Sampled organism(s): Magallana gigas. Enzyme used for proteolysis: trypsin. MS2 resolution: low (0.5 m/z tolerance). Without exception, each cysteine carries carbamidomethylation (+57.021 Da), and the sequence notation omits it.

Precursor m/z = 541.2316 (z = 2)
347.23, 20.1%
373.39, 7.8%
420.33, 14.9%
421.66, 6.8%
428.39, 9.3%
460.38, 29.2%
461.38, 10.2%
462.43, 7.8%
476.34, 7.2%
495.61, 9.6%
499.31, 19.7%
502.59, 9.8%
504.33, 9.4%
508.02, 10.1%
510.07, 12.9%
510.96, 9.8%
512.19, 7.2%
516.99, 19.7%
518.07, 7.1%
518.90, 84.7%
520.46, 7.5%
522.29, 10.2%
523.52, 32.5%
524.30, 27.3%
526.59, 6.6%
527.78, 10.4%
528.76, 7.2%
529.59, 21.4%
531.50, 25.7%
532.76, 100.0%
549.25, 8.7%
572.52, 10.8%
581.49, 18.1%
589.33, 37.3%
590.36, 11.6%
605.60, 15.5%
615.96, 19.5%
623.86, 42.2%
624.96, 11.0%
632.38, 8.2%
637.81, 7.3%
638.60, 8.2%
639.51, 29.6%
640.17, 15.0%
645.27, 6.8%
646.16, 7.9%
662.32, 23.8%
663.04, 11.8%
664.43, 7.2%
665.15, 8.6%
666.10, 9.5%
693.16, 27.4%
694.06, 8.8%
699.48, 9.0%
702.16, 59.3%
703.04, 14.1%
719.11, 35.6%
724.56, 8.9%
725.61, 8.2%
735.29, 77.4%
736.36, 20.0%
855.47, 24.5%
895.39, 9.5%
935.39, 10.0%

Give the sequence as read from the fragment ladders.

The precursor ion at m/z 541.2316 carries charge 2+, so its neutral mass is 1080.449 Da.

In the y series, reading runs from the C-terminus and begins at water plus a proton (19.018):
y(n) 420.33: +401.31 = residues left unassigned
y(n) 549.25: +128.92 = E
y(n) 735.29: +186.04 = W
y(n) 895.39: +160.10 = C(+57.02)
Last y ion to MH+: 186.07 = W

b ladder from the N-terminus, baseline proton = 1.007:
b2 347.23: +346.22 = perhaps C(+57.02) + W (order unknown)
b4 662.32: +315.09 = perhaps E + W (order unknown)
b6 935.39: +273.07 = perhaps C(+57.02) + L/I, or S + W (order unknown)
Final b -> MH+ less water: 128.06 = K/Q

Reading, N- to C-terminus: WCWE<273.07>(K/Q) (unresolved stretches are given as masses).

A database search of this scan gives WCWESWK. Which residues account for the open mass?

- SW: calculated 273.111, observed 273.07
Calculated mass 1080.449 Da; observed 1080.449 Da.

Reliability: highly likely
Ions assigned: {"b2": 347.23, "y3": 420.33, "y4": 549.25, "b4-NH3": 645.27, "b4": 662.32, "y5": 735.29, "y5 iso1": 736.36, "y6": 895.39, "b6": 935.39}